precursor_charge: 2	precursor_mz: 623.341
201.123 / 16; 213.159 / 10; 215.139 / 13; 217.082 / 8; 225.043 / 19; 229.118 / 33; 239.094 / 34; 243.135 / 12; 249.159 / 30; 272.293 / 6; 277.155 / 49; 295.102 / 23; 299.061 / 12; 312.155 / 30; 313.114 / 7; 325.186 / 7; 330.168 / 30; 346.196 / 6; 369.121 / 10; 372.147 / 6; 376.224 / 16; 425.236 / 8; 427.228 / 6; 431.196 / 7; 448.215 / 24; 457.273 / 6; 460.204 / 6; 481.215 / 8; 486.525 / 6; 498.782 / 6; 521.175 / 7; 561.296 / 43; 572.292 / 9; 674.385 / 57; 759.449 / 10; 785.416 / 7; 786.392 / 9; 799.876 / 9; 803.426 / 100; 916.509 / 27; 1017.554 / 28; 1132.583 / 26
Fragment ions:
  448.215 y3 +TD[+57.0215]R
  561.296 y4 +I
  674.385 y5 +I
  803.426 y6 +E
  916.509 y7 +I
  1017.554 y8 +T
  1132.583 y9 +D
  229.118 b2 +ID
  330.168 b3 +T
  572.292 b5 +IE
  785.416 y6-H2O
  786.392 y6-NH3
  312.155 b3-H2O
  425.236 b4-H2O
  201.123 a2
  215.139 internal TI
  217.082 internal DT
  243.135 internal IE
Proposed sequence: IDTIEIITD[+57.0215]R
Match probability: 70%

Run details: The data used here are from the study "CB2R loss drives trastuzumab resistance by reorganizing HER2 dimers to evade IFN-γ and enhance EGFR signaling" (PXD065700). Taxon: Homo sapiens. The sample: strain: HEK293T; material: cells; genotype: HER2 overexpression. The protein sample was treated with trypsin for digestion. Peptides were fragmented with HCD and the spectra were recorded on Q Exactive.